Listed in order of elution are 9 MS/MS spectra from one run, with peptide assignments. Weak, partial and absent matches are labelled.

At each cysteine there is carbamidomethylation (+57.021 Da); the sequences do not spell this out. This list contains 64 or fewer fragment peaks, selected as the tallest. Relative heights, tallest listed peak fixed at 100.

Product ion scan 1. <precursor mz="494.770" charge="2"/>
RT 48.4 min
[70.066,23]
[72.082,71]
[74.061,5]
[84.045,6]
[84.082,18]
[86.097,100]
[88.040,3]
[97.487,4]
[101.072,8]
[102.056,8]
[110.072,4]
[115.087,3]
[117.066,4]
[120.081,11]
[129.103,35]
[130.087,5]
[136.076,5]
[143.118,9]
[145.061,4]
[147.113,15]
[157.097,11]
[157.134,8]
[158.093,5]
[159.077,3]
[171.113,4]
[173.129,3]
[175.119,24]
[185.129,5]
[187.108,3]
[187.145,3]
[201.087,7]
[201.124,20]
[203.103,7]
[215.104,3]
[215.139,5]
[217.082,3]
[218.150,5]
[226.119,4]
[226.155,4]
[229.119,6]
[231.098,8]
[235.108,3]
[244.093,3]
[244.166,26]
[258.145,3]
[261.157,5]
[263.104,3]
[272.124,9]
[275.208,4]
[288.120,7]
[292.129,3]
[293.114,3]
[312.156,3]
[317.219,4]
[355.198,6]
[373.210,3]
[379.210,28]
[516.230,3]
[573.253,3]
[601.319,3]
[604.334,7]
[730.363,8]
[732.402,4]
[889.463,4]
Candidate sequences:
  VGDISEAVAK [high]
Modified residues: none; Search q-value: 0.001; Peptide ends: one end was not made by the enzyme; Order taken from the database: S5-A7
Peak assignments:
- 147.11: y1
- 218.15: y2
- 317.22: y3
- 604.33: y6
- 889.46: y9
- 157.10: b2
- 272.12: b3
- 130.09: y1-NH3
- 201.12: y2-NH3
- 129.10: a2
- 143.12: int(AV-CO)
- 171.11: int(AV)
- 201.09: int(EA)
- 217.08: int(SE)
- 229.12: int(DI)
- 288.12: int(SEA)
- 72.08: imm V
- 84.05: imm E-H2O
- 84.08: imm K-NH3
- 86.10: imm L/I
- 88.04: imm D
- 102.06: imm E

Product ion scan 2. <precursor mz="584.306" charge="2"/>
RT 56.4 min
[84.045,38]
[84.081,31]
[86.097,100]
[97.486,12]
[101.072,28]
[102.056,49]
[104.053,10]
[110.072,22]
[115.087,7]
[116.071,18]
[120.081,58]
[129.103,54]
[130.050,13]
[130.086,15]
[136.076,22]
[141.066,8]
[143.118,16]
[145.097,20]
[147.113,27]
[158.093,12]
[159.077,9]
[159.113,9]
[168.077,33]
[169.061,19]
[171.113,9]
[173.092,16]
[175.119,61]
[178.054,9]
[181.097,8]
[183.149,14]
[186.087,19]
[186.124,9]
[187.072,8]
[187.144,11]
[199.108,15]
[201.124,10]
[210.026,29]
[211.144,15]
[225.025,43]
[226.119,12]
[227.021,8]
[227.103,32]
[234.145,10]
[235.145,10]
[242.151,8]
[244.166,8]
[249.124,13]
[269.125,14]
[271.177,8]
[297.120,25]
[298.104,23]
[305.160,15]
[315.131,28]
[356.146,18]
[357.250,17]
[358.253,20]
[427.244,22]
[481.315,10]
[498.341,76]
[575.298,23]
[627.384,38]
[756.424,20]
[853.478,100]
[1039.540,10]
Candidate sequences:
  QGEPEEPIIR [high]
Modified residues: none; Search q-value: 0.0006; Peptide ends: one end was not made by the enzyme; Order taken from the database: P7-I9
Peak assignments:
- 175.12: y1
- 498.34: y4
- 627.38: y5
- 756.42: y6
- 853.48: y7
- 427.24: y7++
- 1039.54: y9
- 186.09: b2
- 315.13: b3
- 271.18: y2-NH3
- 481.32: y4-NH3
- 168.08: b2-H2O
- 169.06: b2-NH3
- 297.12: b3-H2O
- 298.10: b3-NH3
- 101.07: a1
- 158.09: a2
- 575.30: precursor-H2O++
- 159.08: int(GE-CO)
- 183.15: int(PI-CO)
- 187.07: int(GE)
- 199.11: int(EP-CO)
- 211.14: int(PI)
- 227.10: int(EP)
- 356.15: int(EPE)
- 84.05: imm E-H2O
- 86.10: imm L/I
- 102.06: imm E

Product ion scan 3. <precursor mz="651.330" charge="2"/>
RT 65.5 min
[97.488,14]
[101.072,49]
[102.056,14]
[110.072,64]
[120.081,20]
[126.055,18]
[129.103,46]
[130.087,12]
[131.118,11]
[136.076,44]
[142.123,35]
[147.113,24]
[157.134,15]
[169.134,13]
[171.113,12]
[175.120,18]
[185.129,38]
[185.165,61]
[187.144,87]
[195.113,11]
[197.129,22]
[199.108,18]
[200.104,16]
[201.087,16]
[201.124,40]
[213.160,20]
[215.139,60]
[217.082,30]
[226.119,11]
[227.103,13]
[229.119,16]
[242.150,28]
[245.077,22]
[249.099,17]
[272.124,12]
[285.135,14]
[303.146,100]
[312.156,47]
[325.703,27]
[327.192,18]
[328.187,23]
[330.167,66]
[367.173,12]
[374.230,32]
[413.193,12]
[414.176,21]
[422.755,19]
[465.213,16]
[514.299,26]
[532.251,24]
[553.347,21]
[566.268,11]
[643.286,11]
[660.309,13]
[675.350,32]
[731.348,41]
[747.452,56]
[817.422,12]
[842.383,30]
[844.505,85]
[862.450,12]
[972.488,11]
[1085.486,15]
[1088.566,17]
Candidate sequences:
  ITDLQAQTQHF [high]
Modified residues: none; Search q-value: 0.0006; Peptide ends: one end was not made by the enzyme; Order taken from the database: I1-T2, L4-Q5, T8-Q9, H10-F11
Peak assignments:
- 303.15: y2
- 532.25: y4
- 660.31: y5
- 731.35: y6
- 972.49: y8
- 215.14: b2
- 330.17: b3
- 285.14: y2-H2O
- 413.19: y3-H2O
- 414.18: y3-NH3
- 643.29: y5-NH3
- 842.38: y7-NH3
- 197.13: b2-H2O
- 312.16: b3-H2O
- 187.14: a2
- 367.17: int(TQH)
- 101.07: imm Q
- 110.07: imm H
- 120.08: imm F

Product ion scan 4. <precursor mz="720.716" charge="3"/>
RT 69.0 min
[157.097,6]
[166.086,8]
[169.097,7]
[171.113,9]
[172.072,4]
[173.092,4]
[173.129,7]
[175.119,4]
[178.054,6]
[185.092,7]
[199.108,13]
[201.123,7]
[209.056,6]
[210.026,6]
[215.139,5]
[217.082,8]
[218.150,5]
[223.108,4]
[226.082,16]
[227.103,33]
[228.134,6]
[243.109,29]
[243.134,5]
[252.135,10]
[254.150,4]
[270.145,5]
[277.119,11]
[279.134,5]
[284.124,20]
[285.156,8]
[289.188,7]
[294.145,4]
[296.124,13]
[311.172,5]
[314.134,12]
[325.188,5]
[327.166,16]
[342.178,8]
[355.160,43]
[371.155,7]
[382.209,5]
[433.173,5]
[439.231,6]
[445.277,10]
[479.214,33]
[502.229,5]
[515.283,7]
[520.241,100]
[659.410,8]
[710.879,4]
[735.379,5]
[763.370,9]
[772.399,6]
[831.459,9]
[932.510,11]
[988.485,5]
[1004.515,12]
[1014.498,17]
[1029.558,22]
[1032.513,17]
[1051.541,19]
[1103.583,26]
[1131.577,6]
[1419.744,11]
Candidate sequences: unassigned

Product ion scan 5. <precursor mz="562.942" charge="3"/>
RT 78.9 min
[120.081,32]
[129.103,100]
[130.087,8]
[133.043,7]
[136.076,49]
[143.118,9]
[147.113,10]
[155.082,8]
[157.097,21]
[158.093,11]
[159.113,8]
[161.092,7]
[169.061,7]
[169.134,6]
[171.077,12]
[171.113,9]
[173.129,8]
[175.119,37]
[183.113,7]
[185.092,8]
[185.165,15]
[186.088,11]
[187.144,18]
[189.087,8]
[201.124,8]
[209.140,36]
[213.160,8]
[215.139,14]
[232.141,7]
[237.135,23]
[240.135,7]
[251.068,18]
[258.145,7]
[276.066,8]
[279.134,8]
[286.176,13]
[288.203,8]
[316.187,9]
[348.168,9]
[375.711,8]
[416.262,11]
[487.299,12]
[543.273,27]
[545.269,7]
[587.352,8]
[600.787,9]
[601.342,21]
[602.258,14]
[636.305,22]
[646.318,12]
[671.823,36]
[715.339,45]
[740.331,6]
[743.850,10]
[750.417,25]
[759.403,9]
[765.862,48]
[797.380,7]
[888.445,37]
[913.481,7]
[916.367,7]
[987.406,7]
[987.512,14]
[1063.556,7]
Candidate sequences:
  GVTSAADYEAVNAAIGR, carrying a sodium ion in place of a proton (+21.982 Da) at an undetermined site [fairly high]
Peak assignments:
- 175.12: y1
- 232.14: y2
- 416.26: y4
- 487.30: y5
- 601.34: y6
- 1063.56: y10
- 600.79: y11++
- 636.31: y12++
- 671.82: y13++
- 715.34: y14++
- 765.86: y15++
- 157.10: b2
- 258.15: b3
- 916.37: b9
- 987.41: b10
- 158.09: y1-NH3
- 240.14: b3-H2O
- 129.10: a2
- 143.12: int(AV-CO)
- 161.09: int(TS-CO)
- 171.08: int(TS-H2O)
- 171.11: int(AV)
- 173.13: int(VT-CO)
- 183.11: int(VT-H2O)
- 186.09: int(NA)
- 189.09: int(TS)
- 201.12: int(VT)
- 136.08: imm Y

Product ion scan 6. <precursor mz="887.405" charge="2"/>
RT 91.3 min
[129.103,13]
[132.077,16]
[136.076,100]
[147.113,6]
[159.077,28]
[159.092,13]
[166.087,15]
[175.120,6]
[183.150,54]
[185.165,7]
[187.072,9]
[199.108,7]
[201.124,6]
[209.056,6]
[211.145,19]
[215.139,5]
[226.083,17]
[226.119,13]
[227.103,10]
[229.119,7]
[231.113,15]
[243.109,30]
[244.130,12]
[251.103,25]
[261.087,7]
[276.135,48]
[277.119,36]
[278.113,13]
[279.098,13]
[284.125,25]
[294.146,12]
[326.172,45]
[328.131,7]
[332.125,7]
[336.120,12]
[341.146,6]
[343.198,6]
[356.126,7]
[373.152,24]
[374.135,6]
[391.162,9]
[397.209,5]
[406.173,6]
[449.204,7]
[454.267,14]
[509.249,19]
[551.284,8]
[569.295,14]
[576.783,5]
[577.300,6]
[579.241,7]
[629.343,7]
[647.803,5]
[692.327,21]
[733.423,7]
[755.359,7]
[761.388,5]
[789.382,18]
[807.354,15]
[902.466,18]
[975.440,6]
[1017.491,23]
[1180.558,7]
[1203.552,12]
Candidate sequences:
  DAPIDKDGYLDYNQF [high]
Modified residues: none; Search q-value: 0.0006; Peptide ends: one end was not made by the enzyme; Order taken from the database: D1-A2, D5-D7, G8-Y9, L10-D11, Y12-N13
Peak assignments:
- 166.09: y1
- 294.15: y2
- 187.07: b2
- 284.13: b3
- 397.21: b4
- 755.36: b7
- 975.44: b9
- 1203.55: b11
- 276.14: y2-H2O
- 277.12: y2-NH3
- 391.16: y3-NH3
- 159.08: a2
- 326.17: int(PID)
- 336.12: int(DGY)
- 406.17: int(YNQ)
- 449.20: int(DGYL)
- 454.27: int(PIDK)
- 569.30: int(PIDKD)
- 136.08: imm Y

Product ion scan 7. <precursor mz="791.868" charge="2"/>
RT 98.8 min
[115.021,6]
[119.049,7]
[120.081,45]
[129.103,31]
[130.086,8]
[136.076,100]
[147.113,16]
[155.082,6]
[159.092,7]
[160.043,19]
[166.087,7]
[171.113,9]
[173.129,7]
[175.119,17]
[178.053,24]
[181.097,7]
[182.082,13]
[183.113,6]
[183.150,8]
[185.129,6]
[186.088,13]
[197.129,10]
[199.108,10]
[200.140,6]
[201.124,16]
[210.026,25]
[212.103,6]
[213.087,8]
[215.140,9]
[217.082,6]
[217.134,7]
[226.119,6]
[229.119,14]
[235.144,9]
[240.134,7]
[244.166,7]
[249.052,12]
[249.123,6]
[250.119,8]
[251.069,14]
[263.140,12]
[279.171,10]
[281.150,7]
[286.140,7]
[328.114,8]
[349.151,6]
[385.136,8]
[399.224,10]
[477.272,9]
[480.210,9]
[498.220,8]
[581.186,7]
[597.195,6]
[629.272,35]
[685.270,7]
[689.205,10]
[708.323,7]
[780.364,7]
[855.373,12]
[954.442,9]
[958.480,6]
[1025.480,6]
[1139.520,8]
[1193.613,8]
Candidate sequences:
  LGPDDIEDVANYVY [fairly high]
Modified residues: none; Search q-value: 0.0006; Peptide ends: one end was not made by the enzyme; Order taken from the database: L1-G2, P3-D5, I6-D8
Peak assignments:
- 182.08: y1
- 281.15: y2
- 171.11: b2
- 498.22: b5
- 855.37: b8
- 954.44: b9
- 1025.48: b10
- 1139.52: b11
- 263.14: y2-H2O
- 480.21: b5-H2O
- 286.14: int(DVA)
- 328.11: int(PDD)
- 349.15: int(ANY)
- 385.14: int(GPDD)
- 685.27: int(PDDIED)
- 136.08: imm Y

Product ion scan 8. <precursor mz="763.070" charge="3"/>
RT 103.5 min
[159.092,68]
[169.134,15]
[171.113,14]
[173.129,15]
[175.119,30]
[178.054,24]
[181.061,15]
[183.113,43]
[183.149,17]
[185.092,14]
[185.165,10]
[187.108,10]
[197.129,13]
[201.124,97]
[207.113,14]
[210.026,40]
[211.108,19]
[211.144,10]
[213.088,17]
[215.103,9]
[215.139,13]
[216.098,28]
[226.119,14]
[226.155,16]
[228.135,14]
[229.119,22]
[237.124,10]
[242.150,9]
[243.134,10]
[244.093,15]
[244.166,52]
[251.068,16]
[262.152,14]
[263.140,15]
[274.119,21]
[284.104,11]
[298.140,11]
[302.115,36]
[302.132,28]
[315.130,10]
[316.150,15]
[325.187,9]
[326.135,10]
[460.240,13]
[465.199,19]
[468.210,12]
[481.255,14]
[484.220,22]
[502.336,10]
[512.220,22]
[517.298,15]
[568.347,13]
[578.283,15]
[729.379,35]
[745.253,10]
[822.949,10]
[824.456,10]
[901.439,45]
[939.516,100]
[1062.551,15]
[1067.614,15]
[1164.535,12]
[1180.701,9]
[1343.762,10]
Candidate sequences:
  EVDWLSDVYLKPLPDTTAPK [fairly high]
Modified residues: none; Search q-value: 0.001; Peptide ends: one end was not made by the enzyme; Order taken from the database: E1-V2, D3-L5, S6-V8, P12-L13, P14-D15, T16-A18, P19-K20
Peak assignments:
- 244.17: y2
- 517.30: y5
- 729.38: y7
- 939.52: y9
- 1067.61: y10
- 1180.70: y11
- 1343.76: y12
- 822.95: y15++
- 229.12: b2
- 226.16: y2-H2O
- 824.46: y8-H2O
- 211.11: b2-H2O
- 326.14: b3-H2O
- 512.22: b4-H2O
- 201.12: a2
- 316.15: a3
- 465.20: int(SDVY)
- 159.09: imm W

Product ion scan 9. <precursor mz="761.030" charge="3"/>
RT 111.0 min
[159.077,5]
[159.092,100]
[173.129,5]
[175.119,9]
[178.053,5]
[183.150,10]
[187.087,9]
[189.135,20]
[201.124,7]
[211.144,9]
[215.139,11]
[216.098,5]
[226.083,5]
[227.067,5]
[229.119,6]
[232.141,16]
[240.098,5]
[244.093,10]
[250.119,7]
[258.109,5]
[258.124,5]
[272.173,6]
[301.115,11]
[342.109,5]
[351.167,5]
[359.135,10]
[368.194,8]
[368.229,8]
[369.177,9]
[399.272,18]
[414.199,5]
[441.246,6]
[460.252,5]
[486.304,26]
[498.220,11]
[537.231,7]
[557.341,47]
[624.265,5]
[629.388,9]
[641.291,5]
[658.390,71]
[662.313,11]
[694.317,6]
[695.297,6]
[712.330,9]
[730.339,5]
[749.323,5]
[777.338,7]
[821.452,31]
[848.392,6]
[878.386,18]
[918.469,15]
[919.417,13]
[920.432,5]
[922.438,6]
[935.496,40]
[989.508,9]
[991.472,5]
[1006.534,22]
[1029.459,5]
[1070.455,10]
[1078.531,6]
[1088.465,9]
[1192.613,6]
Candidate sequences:
  QDGLTGSAWGDWSLYTASPLR [medium]
Peak assignments:
- 175.12: y1
- 244.09: b2
- 301.12: b3
- 414.20: b4
- 730.34: b8
- 1088.47: b11
- 368.23: y3-NH3
- 226.08: b2-H2O
- 227.07: b2-NH3
- 498.22: b5-NH3
- 641.29: b7-H2O
- 712.33: b8-H2O
- 1070.46: b11-H2O
- 216.10: a2
- 359.14: int(WGD)
- 159.09: imm W

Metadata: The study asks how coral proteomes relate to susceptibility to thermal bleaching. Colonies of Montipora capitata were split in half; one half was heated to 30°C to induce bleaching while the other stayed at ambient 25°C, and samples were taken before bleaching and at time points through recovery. Recorded for this sample: organism: Montipora capitata; material: coral tissue and skeletal matrix. Proteolytic enzyme: trypsin. Instrument and fragmentation method: Q Exactive, HCD.